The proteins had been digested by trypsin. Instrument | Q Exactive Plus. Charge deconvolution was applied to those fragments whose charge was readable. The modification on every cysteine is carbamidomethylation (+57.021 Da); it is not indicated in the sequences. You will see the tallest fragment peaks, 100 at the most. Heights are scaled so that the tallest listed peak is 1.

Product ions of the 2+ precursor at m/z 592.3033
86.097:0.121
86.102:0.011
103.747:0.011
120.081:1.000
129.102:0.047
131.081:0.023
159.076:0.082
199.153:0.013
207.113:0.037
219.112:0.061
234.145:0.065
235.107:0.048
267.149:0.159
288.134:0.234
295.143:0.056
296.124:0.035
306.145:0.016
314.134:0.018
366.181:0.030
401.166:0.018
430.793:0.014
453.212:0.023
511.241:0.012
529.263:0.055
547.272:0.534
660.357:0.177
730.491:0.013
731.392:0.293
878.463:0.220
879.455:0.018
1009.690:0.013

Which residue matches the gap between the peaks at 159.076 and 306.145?
The difference is 147.069, which corresponds to phenylalanine (F), residue mass 147.068.

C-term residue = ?
Lysine (K)

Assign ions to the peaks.
234.145 -> y2, 547.272 -> y5, 660.357 -> y6, 731.392 -> y7, 878.463 -> y8, 159.076 -> b2, 306.145 -> b3, 453.212 -> b4, 129.102 -> y1-H2O, 529.263 -> y5-H2O, 288.134 -> b3-H2O, 131.081 -> a2, 207.113 -> internal SF-CO, 219.112 -> internal FA, 235.107 -> internal SF, 267.149 -> internal FF-CO, 295.143 -> internal FF, 296.124 -> internal PSE-H2O, 314.134 -> internal PSE, 366.181 -> internal FFA, 401.166 -> internal PSES, 86.097 -> imm. L/I, 120.081 -> imm. F

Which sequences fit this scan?
ASFFALPSESK
Reliability: 99%
Could also be: none in contention

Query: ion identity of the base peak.
The peak at m/z 120.081 belongs to imm. F, i.e. the immonium ion of phenylalanine.

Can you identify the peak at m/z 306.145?
m/z 306.145 corresponds to b3, i.e. the first 3 residues (ASF), charge 1+.